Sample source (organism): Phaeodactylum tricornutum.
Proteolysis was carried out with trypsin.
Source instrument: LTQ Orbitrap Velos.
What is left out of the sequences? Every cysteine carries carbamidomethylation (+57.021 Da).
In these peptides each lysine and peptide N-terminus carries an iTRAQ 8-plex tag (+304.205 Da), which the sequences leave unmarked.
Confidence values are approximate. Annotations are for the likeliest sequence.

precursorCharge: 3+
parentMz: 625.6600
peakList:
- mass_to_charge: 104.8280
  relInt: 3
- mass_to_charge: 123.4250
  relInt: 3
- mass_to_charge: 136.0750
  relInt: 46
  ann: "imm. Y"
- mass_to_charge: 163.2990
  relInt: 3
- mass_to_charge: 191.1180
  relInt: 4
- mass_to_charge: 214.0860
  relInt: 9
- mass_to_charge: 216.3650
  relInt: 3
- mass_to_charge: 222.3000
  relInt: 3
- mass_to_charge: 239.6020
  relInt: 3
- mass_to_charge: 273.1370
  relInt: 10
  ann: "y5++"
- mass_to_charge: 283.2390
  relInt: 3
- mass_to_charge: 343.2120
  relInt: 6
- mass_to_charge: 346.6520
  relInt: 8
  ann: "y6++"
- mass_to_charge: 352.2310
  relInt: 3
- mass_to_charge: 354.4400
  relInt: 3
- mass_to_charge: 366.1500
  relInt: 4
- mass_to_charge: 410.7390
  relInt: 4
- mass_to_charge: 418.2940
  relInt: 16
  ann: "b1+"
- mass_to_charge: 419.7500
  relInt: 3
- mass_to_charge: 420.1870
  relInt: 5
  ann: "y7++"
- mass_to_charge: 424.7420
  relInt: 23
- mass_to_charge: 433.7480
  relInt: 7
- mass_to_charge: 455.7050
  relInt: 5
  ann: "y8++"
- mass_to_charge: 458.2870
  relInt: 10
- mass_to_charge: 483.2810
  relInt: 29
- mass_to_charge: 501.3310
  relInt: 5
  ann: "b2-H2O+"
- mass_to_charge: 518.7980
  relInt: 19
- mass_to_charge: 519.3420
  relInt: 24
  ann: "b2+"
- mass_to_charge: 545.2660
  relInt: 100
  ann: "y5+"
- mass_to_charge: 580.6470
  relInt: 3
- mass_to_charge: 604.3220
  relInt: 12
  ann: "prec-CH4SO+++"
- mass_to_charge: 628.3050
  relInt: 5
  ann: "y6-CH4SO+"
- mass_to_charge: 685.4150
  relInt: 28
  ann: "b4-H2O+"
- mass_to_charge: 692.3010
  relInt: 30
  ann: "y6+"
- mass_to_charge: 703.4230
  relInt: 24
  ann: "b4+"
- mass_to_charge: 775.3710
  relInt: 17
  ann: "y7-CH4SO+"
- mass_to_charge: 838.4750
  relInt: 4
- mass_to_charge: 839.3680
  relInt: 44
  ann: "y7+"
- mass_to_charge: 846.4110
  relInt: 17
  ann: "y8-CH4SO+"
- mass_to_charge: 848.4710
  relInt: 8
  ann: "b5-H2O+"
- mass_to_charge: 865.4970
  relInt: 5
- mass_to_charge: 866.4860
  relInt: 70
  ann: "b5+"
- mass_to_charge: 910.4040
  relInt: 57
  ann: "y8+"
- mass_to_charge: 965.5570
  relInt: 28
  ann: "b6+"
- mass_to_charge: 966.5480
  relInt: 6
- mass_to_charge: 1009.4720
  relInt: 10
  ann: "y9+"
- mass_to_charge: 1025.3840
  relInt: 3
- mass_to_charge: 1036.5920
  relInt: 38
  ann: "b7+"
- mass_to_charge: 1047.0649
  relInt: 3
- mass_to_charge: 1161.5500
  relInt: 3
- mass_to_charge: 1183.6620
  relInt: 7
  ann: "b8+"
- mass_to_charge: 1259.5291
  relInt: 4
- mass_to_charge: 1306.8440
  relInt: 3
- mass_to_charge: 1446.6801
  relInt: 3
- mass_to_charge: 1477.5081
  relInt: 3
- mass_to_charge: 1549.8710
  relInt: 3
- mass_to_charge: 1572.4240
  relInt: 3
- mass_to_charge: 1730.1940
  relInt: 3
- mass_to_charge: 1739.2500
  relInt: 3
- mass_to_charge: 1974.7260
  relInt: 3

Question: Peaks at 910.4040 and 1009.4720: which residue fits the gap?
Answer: The gap is 99.0680, which matches valine (V), residue mass 99.0684.

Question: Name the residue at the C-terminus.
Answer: It is arginine (R).

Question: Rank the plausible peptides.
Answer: ITPSYVAFM[Oxidation]PSGER
Posterior probability: 0.99

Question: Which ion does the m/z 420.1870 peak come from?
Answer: Peak at m/z 420.1870, assigned y7++: the last 7 residues (FMPSGER), charge 2+.

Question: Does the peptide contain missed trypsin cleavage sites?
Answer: None present.

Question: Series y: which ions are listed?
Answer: y5, y6, y7, y8 and y9.